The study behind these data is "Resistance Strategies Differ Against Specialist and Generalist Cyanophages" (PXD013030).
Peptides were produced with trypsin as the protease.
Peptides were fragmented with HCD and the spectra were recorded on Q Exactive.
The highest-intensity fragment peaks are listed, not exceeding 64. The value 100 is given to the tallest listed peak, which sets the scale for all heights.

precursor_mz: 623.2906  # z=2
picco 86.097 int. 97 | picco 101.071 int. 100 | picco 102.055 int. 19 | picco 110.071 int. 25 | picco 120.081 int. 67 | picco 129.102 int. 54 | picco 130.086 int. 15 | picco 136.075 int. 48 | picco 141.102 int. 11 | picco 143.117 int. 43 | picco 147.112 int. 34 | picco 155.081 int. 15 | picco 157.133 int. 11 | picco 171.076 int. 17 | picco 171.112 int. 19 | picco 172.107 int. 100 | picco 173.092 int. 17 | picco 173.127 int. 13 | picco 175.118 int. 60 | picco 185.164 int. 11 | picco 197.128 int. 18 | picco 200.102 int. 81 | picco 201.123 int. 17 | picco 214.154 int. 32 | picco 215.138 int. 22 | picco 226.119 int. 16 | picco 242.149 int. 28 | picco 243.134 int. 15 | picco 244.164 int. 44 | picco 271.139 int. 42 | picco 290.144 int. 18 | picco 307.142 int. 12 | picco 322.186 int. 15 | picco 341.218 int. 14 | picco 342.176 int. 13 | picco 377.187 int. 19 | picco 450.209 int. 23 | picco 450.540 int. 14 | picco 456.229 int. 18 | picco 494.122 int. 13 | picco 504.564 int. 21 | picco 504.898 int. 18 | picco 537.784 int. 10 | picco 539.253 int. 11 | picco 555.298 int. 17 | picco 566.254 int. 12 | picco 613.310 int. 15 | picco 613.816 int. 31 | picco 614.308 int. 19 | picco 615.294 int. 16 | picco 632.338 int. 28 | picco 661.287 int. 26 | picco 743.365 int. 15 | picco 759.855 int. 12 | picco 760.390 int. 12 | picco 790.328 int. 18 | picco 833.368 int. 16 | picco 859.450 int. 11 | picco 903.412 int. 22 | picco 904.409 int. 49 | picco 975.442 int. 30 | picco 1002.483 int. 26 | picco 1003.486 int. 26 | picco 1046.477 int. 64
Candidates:
#1 [Carbamidomethyl]-AAAAADDMDLPK, probability 70%
Fragment matches: 147.112 (y_1) | 244.164 (y_2) | 833.368 (y_7) | 904.409 (y_8) | 975.442 (y_9) | 1046.477 (y_10) | 200.102 (b_2) | 271.139 (b_3) | 342.176 (b_4) | 129.102 (y_1-H2O) | 130.086 (y_1-NH3) | 101.071 (a_1) | 172.107 (a_2) | 86.097 (immonium L/I)